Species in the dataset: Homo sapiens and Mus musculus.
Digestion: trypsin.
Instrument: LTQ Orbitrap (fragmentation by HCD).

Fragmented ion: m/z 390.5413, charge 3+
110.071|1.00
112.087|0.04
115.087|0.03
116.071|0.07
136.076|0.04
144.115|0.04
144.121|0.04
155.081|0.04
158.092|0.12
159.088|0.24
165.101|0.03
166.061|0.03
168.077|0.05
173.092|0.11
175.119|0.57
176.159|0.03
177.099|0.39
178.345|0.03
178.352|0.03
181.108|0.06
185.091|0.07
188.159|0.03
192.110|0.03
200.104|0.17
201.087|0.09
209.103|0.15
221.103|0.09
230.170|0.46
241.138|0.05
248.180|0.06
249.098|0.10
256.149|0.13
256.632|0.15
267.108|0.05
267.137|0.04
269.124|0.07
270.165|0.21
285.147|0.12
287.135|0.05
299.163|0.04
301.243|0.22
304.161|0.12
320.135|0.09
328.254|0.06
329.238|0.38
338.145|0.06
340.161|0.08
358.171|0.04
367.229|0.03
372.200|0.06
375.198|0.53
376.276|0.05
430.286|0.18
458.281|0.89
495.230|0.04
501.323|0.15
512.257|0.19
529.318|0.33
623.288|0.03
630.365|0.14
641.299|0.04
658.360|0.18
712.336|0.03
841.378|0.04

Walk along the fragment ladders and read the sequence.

The precursor appears at m/z 390.5413 with charge 3+; its neutral mass is 1168.602 Da.

Series: y; read from: C-terminus; start: water plus a proton (19.018):
y1 175.119: +156.101 = R
y2 304.161: +129.042 = E
y3 375.198: +71.037 = A
y4 512.257: +137.059 = H
y5 641.299: +129.042 = E
y6 712.336: +71.037 = A
y7 841.378: +129.042 = E
How far from the last y ion to MH+? 328.23 = V with the terminal +229.16

b-ion ladder, read starting at the N-terminus, from a single proton (1.007):
b1 329.238: +328.231 = V with the terminal +229.16
b2 458.281: +129.043 = E
b3 529.318: +71.037 = A
b4 658.360: +129.042 = E

matched_peptide = [TMT6plex]-VEAEHAER; calculated_mass = 1168.604 Da.

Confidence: very high
Fragment assignments: 110.071 is imm. H, 458.281 is b2, 175.119 is y1, 375.198 is y3, 230.170 is cleaved tag, 329.238 is b1, 529.318 is b3, 301.243 is a1, 512.257 is y4, 658.360 is b4, 430.286 is a2, 209.103 is int(HA), 501.323 is a3, 256.632 is y4^2, 630.365 is a4, 158.092 is y1-17, 304.161 is y2, 173.092 is int(EA-28), 249.098 is int(EH-18), 201.087 is int(EA), 320.135 is int(AEH-18), 181.108 is int(HA-28), 338.145 is int(AEH), 267.108 is int(EH), 287.135 is y2-17, 841.378 is y7, 358.171 is y3-17, 112.087 is imm. R-17, 641.299 is y5, 495.230 is y4-17, 712.336 is y6, 623.288 is y5-18